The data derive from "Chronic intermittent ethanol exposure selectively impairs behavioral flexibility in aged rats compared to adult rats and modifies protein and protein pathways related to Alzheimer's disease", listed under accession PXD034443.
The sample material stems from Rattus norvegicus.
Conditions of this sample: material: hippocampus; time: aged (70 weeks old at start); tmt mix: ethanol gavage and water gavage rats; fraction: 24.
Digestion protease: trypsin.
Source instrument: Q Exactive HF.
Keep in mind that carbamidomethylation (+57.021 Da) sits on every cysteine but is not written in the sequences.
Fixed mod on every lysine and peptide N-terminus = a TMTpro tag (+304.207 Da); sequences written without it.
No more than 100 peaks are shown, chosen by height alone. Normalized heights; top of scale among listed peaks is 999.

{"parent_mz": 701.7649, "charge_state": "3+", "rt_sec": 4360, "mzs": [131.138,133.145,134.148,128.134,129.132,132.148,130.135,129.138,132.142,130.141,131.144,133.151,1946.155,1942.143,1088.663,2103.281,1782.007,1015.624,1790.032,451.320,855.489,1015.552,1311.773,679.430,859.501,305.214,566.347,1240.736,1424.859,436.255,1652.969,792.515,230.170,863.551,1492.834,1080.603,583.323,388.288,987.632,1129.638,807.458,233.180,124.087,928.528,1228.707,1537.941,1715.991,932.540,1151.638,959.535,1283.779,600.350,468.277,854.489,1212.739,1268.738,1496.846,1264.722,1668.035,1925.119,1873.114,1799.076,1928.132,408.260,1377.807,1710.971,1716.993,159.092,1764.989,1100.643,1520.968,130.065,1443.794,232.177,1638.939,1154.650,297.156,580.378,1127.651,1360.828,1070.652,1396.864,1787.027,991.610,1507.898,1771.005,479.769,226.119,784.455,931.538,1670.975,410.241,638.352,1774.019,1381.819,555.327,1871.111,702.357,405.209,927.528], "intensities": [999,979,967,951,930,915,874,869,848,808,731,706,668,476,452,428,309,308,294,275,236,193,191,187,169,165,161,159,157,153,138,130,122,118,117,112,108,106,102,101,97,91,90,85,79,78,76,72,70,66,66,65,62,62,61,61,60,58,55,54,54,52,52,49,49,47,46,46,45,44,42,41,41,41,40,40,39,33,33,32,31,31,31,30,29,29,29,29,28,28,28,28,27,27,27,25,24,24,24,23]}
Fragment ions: y1 (451.320), y2 (566.347), y3 (679.430), y4 (792.515), y5 (863.551), y6 (991.610), y7 (1088.663), y8 (1520.968), y9 (1668.035), b1 (436.255), b2 (583.323), b3 (1015.624), b5 (1240.736), b6 (1311.773), b7 (1424.859), b8 (1537.941), b9 (1652.969), y7-18 (1070.652), a1 (408.260), a2 (555.327), a3 (987.632), a5 (1212.739), a6 (1283.779), a7 (1396.864), precursor (2103.281), internal-PQA (297.156), internal-PQAL (410.241), internal-PQALLD (638.352), cleaved tag (305.214), reporter (128.134), reporter (129.132), reporter (129.138), reporter (130.135), reporter (130.141), reporter (131.138), reporter (131.144), reporter (132.142), reporter (132.148), reporter (133.145), reporter (133.151), reporter (134.148)
Matches:
* MFKPQALLDK (prob. 99%)
PTMs: only the fixed ones; Protein match: FERM domain containing kindlin 2 (Fermt2, A0A8I6G699); Protein's organism: Rattus norvegicus; Neutral mass: 2102.273 Da; Residues whose order the peaks leave open: none